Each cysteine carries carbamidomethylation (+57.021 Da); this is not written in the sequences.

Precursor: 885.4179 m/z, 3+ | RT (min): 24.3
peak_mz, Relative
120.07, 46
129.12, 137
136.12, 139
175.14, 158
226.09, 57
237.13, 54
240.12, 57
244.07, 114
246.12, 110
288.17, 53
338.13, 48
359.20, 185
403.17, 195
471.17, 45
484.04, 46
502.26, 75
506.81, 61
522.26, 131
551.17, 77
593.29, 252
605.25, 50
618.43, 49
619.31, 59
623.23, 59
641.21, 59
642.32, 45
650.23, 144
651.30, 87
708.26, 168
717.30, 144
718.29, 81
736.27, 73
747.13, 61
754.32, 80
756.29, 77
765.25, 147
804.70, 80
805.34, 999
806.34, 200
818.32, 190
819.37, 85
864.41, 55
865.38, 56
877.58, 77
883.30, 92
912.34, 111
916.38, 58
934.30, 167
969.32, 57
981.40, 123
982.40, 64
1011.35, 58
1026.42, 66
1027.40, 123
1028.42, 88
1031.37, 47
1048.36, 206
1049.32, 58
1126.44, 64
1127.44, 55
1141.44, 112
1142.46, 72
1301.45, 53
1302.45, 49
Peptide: VHTAMTLEQQDVCCYTSQTLLR (prob. 0.99)
Modified residues: only the fixed ones; Calculated monoisotopic mass: 2653.2298 Da; Mass error: +0.8 ppm; Explained intensity: 30%; Cleavages seen: 14 of 21; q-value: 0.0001; Protein's organism: Drosophila melanogaster; Residues whose order the peaks leave open: V1-H2, A4-T6, Q10-V12, S17-Q18, T19-L20
Matched peaks:
y1	175.14
b2	237.13
y2	288.17
b3	338.13
y6++	359.20
y4	502.26
b6-H2O	623.23
b6	641.21
y6	717.30
y6 13C	718.29
b7-H2O	736.27
b7	754.32
y7	818.32
y7 13C	819.37
b8-H2O	865.38
b8	883.30
b16++	969.32
y8	981.40
y8 13C	982.40
b9	1011.35
y9	1141.44
y9 13C	1142.46
y10	1301.45
y10 13C	1302.45

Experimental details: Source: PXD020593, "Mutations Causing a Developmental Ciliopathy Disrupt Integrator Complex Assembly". Organisms in this study: Drosophila melanogaster and Homo sapiens. The sample: strain: S2. Proteins were proteolysed with trypsin. Note that the instrument was Orbitrap Fusion. Low-resolution MS/MS; allow 0.5 m/z on fragment masses.